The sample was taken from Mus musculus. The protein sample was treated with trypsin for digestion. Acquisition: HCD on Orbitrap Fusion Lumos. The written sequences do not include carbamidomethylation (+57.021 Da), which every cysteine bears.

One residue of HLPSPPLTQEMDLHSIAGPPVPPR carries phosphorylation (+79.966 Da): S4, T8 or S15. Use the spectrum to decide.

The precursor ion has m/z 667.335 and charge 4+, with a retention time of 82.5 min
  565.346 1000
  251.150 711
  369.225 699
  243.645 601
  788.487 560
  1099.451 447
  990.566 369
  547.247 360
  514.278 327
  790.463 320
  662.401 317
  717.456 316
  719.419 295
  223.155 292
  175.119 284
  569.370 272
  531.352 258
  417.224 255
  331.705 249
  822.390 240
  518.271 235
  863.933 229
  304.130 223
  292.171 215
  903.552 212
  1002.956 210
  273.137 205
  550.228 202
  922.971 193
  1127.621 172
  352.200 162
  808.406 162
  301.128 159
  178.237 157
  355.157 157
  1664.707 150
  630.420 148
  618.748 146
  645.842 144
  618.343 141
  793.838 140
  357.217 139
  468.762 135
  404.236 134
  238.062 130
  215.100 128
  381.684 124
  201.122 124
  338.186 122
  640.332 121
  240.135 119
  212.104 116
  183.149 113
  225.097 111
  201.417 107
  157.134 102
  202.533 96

S4 fits b_6++ at 355.157, b_7 at 822.390 and y_17++ at 922.971; the alternative, T8, fails to. The site that agrees with b_7 at 822.390, y_17++ at 922.971 and y_10 at 990.566 is S4 and not S15. The site is S4, that is, HLPS(ph)PPLTQEMDLHSIAGPPVPPR.

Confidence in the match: confident
Identified fragments:
175.119,y_1
201.122,int. SI
223.155,a_2
225.097,int. HS
251.150,b_2
331.705,y_6++
352.200,y_3-NH3
355.157,b_6++
369.225,y_3
417.224,b_4-H3PO4
514.278,b_5-H3PO4
565.346,y_5
662.401,y_6
719.419,y_7
790.463,y_8
808.406,y_15++
822.390,b_7
863.933,y_16-NH3++
903.552,y_9
922.971,y_17++
990.566,y_10
1002.956,b_18++
1127.621,y_11